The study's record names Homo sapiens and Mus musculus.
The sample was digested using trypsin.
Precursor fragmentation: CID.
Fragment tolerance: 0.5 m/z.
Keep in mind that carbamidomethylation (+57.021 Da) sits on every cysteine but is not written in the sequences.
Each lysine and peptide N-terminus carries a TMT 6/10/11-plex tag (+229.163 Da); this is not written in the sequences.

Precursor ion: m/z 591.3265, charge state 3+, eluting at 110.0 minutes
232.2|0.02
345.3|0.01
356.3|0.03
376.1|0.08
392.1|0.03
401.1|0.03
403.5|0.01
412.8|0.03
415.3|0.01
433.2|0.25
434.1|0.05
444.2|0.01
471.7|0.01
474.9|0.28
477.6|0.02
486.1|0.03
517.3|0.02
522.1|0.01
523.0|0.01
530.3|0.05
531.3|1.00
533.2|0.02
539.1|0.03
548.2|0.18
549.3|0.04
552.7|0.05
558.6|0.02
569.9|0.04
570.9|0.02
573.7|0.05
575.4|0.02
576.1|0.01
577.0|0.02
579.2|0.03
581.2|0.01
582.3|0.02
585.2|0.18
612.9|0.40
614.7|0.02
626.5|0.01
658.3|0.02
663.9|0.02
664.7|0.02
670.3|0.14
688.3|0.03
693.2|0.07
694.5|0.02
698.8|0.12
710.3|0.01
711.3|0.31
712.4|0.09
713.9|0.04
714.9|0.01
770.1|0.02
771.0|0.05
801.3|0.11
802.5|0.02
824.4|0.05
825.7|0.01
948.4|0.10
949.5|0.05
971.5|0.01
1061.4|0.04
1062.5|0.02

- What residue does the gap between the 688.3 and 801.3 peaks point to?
  Spacing 113.0 -> leucine or isoleucine (L/I), residue mass 113.1.

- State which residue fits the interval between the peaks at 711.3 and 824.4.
  The spacing comes out at 113.1. That corresponds to leucine or isoleucine (L/I), residue mass 113.1.

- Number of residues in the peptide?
  12 residues long.

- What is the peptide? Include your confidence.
  SADGQIFIYDGK (prob. 99%)

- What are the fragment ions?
  376.1 y1
392.1 b6-H2O++
401.1 b6++
412.8 y5++
433.2 y2
434.1 y2 isotope
474.9 b7++
530.3 y3-H2O
531.3 b8++
548.2 y3
549.3 y3 isotope
585.2 p-H2O+++
612.9 b9++
670.3 b10++ or b5-H2O
688.3 b5
698.8 b11++
711.3 y4
712.4 y4 isotope
801.3 b6
802.5 b6 isotope
824.4 y5
948.4 b7
949.5 b7 isotope
1061.4 b8
1062.5 b8 isotope

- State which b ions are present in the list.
  b5, b6, b7, b8, b9 and b11.

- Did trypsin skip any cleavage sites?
  There are none.

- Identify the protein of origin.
  WD repeat-containing protein 1 (Wdr1, O88342, Mus musculus), residues 208 to 219.